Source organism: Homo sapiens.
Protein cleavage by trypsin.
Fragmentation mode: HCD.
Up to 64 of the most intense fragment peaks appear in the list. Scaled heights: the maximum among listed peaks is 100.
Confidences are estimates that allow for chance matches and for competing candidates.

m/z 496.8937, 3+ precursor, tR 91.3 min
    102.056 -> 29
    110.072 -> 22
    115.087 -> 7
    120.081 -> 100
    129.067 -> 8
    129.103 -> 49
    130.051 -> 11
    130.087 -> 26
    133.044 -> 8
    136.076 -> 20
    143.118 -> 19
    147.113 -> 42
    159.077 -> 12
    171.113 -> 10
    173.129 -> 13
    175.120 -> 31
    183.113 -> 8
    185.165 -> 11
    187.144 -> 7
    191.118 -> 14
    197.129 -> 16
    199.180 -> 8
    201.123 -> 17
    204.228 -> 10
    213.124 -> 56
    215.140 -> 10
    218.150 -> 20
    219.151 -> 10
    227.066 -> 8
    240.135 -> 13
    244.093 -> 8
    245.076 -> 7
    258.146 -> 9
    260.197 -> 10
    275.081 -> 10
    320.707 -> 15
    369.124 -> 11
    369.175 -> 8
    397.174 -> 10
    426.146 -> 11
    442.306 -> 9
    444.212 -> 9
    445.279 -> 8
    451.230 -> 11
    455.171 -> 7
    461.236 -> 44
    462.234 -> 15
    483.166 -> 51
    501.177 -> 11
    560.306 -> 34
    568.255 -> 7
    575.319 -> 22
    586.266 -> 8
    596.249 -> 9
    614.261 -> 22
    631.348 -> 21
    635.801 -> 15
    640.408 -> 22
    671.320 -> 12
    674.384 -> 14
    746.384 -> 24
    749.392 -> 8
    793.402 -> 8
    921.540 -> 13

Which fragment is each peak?
147.11 y1
218.15 y2
461.24 y4
560.31 y5
631.35 y6
501.18 b5
614.26 b6
129.10 y1-H2O
130.09 y1-NH3
201.12 y2-NH3
444.21 y4-NH3
369.12 b3-H2O
426.15 b4-H2O
483.17 b5-H2O
596.25 b6-H2O
102.06 a1
586.27 a6
275.08 int(C[+57.0215]GG)
133.04 C(cam) immonium

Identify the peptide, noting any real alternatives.
EPC[+57.0215]GGLEDAVNEAK
Chance of being right: 0.99
Competing matches: nothing close

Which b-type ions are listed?
b5 and b6.

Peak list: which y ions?
y1, y2, y4, y5 and y6.

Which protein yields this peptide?
Collagen alpha-1(VI) chain (COL6A1, P12109), residues 167 to 180.

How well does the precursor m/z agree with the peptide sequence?
Against the calculated m/z of 496.8927, the error is +2.0 ppm.